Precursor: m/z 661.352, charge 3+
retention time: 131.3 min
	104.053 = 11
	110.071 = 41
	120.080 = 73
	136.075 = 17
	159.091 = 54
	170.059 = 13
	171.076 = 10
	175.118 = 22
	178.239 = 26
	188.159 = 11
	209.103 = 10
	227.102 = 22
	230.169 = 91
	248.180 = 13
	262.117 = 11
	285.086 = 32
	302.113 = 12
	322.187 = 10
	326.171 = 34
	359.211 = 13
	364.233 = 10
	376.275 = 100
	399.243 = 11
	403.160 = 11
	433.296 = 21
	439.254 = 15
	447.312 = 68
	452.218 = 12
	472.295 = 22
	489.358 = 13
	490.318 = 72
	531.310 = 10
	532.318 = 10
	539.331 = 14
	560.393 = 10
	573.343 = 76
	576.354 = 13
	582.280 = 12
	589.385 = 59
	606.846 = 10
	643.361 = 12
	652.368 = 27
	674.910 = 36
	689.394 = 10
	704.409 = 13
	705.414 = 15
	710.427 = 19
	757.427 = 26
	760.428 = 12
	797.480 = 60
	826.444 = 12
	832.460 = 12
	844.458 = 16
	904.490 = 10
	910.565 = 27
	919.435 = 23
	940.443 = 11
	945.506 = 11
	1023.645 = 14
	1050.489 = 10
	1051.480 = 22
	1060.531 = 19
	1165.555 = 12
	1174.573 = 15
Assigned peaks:
376.275 y_1
230.169 tag ion
490.318 y_3
797.480 y_6
589.385 y_4
159.091 imm. W
110.071 imm. H
674.910 y_11²⁺
326.171 int(PEV)
910.565 y_7
433.296 y_2
710.427 y_12²⁺
439.254 int(PEVI)
1023.645 y_8
302.113 b_2
832.460 y_14-NH3²⁺
403.160 b_3
399.243 y_6²⁺
322.187 int(LHA)
689.394 int(PEVILH)
364.233 int(ILH)
Sequences that fit:
1. WDTC(+57.02)APEVILHAVGGK(+229.16)	confident
Calculated monoisotopic mass: 1981.0294 Da | Explained intensity: 47% | Bond coverage: 11 of 15 | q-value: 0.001 | Measured neutral mass: 1981.034 Da | Order not shown by the fragments: W1-D2, P6-V8, H11-A12

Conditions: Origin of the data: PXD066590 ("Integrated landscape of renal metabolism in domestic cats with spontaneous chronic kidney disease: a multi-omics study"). The material is from Felis catus. Experimental condition: material: kidney cortex. Enzyme: trypsin. Instrument used: Orbitrap Fusion Lumos.